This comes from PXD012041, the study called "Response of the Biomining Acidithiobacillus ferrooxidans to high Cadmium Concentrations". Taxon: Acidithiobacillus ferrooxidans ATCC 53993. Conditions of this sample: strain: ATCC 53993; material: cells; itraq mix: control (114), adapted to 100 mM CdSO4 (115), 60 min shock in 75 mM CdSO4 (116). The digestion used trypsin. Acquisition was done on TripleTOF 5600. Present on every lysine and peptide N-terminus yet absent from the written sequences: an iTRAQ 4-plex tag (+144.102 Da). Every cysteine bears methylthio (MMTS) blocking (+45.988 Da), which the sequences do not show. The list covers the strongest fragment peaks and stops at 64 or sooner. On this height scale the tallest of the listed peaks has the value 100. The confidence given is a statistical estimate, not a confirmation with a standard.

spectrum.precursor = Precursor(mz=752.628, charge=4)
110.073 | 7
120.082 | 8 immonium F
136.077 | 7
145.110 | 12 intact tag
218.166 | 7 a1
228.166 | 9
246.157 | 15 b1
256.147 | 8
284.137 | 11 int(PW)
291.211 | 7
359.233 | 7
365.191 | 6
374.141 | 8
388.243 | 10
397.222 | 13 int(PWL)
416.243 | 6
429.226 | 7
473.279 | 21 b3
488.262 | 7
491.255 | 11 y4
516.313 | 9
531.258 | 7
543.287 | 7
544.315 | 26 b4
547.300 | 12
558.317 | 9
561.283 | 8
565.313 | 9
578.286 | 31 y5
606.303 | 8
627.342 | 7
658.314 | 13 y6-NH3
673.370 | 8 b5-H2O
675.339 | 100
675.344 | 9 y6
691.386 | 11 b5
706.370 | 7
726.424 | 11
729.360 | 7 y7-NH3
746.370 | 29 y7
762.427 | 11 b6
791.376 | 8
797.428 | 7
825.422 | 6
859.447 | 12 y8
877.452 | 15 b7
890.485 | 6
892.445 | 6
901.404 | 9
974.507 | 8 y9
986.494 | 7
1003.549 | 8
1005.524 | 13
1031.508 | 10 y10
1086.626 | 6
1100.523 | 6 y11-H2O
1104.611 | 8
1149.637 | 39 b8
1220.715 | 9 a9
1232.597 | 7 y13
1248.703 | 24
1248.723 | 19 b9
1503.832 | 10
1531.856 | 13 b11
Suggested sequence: TLNAFADKVPWLMGGSGDLAPSTNTR (99%)
PTMs: only the fixed ones; Molecular formula: C127[13C]6H211N35[15N]2O40S; Calculated mass: 3006.5477 Da; Explained intensity: 49%; Backbone bonds with an ion: 17 of 25; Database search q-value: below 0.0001; From protein: Transketolase (tkt, A0A2W1K4Y9); Residues: 375-400; Order taken from the database: L2-N3, P10-W11, L12-M13, G14-S16, T23-R26